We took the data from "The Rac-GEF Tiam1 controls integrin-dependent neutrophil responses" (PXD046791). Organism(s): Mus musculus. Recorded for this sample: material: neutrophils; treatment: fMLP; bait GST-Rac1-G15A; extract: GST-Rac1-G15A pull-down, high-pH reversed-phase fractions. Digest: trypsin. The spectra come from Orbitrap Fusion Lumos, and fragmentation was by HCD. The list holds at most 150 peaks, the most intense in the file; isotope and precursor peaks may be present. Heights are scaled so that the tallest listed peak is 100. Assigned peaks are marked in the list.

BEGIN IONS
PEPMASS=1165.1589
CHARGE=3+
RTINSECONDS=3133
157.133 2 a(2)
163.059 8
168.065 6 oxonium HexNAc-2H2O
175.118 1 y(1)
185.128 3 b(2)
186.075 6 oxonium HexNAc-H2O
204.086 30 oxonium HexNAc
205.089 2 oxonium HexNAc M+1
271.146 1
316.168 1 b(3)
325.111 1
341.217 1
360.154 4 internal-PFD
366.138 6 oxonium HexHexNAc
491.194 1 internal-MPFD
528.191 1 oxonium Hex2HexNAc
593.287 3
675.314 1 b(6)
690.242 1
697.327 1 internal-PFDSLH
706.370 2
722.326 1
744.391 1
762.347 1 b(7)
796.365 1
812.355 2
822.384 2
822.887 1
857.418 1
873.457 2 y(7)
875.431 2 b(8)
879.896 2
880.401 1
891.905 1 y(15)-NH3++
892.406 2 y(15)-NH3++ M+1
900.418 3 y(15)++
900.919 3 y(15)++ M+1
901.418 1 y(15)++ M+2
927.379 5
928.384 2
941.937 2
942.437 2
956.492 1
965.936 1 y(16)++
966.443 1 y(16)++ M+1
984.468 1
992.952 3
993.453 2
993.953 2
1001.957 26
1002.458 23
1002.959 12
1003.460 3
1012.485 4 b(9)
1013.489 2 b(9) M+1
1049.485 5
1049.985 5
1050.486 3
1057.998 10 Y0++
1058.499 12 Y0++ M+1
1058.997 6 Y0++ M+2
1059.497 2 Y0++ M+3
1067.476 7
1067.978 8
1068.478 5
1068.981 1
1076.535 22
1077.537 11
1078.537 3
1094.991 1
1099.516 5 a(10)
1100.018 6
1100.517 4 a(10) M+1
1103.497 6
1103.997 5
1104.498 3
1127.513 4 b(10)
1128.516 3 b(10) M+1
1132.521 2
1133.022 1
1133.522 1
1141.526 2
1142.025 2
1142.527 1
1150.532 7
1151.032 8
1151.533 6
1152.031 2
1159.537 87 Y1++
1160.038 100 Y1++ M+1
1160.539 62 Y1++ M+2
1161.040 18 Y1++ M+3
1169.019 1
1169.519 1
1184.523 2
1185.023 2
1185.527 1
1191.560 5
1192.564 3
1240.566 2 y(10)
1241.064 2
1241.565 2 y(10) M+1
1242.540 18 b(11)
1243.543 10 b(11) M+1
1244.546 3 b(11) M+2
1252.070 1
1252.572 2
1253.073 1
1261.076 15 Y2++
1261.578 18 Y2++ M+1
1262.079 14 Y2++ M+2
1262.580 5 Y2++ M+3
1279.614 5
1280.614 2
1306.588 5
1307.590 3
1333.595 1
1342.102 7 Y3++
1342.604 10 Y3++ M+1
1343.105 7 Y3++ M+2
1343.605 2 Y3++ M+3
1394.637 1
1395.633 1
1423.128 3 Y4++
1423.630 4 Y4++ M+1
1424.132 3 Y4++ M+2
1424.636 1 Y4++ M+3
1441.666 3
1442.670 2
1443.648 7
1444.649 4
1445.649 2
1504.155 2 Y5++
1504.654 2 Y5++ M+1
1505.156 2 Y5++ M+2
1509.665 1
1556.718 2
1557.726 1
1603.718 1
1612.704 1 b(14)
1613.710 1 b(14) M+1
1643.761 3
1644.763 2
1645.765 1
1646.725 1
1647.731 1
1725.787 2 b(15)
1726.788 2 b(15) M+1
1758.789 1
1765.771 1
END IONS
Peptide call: ALMPFDSLHDDPC[Carbamidomethyl]LLTN[Glycan:HexNAc2Hex6]R (prob. 90%)
Molecular formula: C143H229N27O69S2
Calculated mass: 3492.4682 Da
Error: -3.8 ppm
Intensity explained: 64%
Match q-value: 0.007
Protein: Myeloperoxidase (Mpo, P11247)
Residues: 349-366
Taxon: Mus musculus
Neutral mass: 3492.455 Da
Order not fixed by the main ion series: A1-L2, P4-D6, P12-L14, T16-N17